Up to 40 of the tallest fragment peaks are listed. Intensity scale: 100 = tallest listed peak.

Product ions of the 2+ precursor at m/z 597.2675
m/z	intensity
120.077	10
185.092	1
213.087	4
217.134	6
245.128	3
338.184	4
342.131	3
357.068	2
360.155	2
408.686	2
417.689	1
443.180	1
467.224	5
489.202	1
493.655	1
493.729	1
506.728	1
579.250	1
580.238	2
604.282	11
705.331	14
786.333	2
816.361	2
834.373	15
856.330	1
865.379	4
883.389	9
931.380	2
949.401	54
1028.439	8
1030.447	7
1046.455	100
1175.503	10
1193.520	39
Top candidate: FPDETHERY (very high)
Modified residues: none; Calculated mass: 1192.5149 Da; Precursor error: +4.6 ppm; Cleavages seen: 8 of 8; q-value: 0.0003; Source protein: GPI-anchor transamidase component GPAA1 (GPAA1, O43292); Residues: 114-122; Organism: Homo sapiens; Observed mass: 1192.520 Da
Marked peaks: 185.09 -> int. PD-CO | 213.09 -> int. PD | 217.13 -> a2 | 245.13 -> b2 | 338.18 -> y2 | 342.13 -> int. PDE | 360.16 -> b3 | 408.69 -> y6-H2O 2+ | 417.69 -> y6 2+ | 443.18 -> int. PDET | 467.22 -> y3 | 489.20 -> b4 | 506.73 -> b8 2+ | 580.24 -> int. PDETH | 604.28 -> y4 | 705.33 -> y5 | 816.36 -> y6-H2O | 834.37 -> y6 | 949.40 -> y7 | 1028.44 -> y8-H2O | 1046.46 -> y8 | 1193.52 -> parent

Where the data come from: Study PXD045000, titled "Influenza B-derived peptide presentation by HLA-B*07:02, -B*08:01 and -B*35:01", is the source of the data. organism=Homo sapiens. Recorded for this sample: strain: C1R.B*35:01; material: B-lymphoblastoid cells; genotype: transfected with HLA-B*35:01; treatment: uninfected; extract: HLA class I peptides immunopurified with W6/32 antibody; fraction: pool 1. The peptides under study were measured in the absence of a protease digestion step. Spectra were acquired on Q Exactive.